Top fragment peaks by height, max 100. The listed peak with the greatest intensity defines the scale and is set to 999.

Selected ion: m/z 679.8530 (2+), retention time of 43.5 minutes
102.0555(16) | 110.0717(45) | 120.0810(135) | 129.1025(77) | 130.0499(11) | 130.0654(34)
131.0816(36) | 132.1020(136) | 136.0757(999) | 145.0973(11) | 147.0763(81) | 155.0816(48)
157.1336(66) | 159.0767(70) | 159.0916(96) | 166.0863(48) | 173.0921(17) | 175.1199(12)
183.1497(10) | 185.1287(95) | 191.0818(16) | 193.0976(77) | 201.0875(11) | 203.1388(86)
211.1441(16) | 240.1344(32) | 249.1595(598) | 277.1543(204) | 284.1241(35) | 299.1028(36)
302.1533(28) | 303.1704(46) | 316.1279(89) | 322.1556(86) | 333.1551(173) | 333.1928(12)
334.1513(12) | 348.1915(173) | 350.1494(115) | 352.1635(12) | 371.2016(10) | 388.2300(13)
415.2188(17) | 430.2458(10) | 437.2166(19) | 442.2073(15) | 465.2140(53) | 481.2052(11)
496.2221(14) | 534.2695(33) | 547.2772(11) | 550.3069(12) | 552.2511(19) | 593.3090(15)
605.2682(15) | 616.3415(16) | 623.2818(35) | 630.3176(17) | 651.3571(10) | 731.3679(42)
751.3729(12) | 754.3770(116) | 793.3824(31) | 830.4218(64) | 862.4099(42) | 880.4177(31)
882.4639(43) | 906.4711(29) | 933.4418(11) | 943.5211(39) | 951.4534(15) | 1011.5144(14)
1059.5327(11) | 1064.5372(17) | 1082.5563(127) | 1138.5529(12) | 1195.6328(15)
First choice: YLAEKPGFYSAI
Assignment confidence: 99%
Other contenders: none found
Elemental formula: C66H95N13O18
Precursor error: -0.3 ppm
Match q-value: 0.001
Organism: Caulobacter vibrioides
Measured neutral mass: 1357.691 Da
Cleavage: one end was not made by the enzyme
Fragment ions: 102.0555 E immonium | 120.0810 F immonium | 131.0816 internal SA-CO | 132.1020 y1 | 136.0757 Y immonium | 155.0816 internal PG | 159.0767 internal SA | 173.0921 internal AE-CO | 185.1287 y2-H2O | 201.0875 internal AE | 203.1388 y2 | 249.1595 a2 | 277.1543 b2 | 348.1915 b3 | 371.2016 b7-H2O++ | 430.2458 internal KPGF | 465.2140 internal PGFY | 623.2818 internal PGFYSA | 754.3770 y7 | 882.4639 y8 | 906.4711 b8 | 1011.5144 y9 | 1064.5372 y10-H2O | 1082.5563 y10 | 1138.5529 b10-H2O | 1195.6328 y11

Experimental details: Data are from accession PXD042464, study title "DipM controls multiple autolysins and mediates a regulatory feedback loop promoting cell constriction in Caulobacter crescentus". The sample analysed here came from Caulobacter vibrioides. Sample details: strain: NA1000 derivative; material: cells; extract: anti-FLAG co-immunoprecipitation after formaldehyde crosslinking. Protease: trypsin. Setup: Q Exactive Plus, HCD.